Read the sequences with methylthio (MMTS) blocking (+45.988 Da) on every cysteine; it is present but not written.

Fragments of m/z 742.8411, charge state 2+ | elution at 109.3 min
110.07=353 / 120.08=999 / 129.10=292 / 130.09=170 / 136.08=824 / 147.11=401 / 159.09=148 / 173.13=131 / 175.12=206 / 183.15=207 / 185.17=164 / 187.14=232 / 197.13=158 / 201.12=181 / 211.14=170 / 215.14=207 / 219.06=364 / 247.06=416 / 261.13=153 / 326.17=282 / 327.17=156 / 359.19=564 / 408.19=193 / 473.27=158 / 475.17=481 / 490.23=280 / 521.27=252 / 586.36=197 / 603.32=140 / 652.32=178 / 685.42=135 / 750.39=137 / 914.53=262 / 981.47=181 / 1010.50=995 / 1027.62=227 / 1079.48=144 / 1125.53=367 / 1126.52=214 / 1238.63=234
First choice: CPLDPYFIMPDK
Chance of being right: 0.99
Other candidates: -
Modifications: only the fixed ones; Cleavages seen: 7 of 11; From protein: DNA replication licensing factor MCM5 (Mcm5, A0ABK0M285); Position in protein: 207-218; Organism: Rattus norvegicus; Precursor neutral mass: 1483.668 Da
Matched peaks: y1 (147.11); y3 (359.19); y4 (490.23); y6 (750.39); y8 (1010.50); y9 (1125.53); b2 (247.06); b4 (475.17); y1-H2O (129.10); y1-NH3 (130.09); a2 (219.06); internal PL-CO (183.15); internal PL (211.14); internal PY (261.13); internal PLD (326.17); internal PYF (408.19); internal PYFI (521.27); internal PYFIM (652.32); imm F (120.08); imm Y (136.08)

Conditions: The sample is from Rattus norvegicus. Proteolysis was carried out with trypsin. The instrument was Orbitrap Exploris 480, and the fragmentation method was HCD.